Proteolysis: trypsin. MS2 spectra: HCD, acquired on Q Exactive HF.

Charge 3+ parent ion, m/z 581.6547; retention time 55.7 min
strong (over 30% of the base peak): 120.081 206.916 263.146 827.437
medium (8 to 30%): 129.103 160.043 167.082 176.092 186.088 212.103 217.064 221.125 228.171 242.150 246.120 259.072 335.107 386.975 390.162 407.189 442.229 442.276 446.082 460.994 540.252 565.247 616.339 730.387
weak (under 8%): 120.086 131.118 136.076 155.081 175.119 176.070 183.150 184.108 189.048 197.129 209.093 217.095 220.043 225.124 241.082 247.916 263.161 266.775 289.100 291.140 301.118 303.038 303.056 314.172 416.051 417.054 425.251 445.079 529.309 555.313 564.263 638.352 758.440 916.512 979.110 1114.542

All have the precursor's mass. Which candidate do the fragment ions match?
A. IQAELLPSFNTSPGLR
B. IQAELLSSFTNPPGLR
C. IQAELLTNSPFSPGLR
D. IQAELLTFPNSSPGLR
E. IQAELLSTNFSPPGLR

(D)

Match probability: 0.99
Ions assigned:
| m/z | ion |
|---|---|
| 120.08 | imm F |
| 175.12 | y1 |
| 225.12 | b2-NH3 |
| 242.15 | b2 |
| 314.17 | int(AEL) |
| 425.25 | y4-NH3 |
| 442.23 | b4 |
| 442.28 | y4 |
| 529.31 | y5 |
| 555.31 | b5 |
| 616.34 | y6 |
| 730.39 | y7 |
| 827.44 | y8 |
| 916.51 | b8 |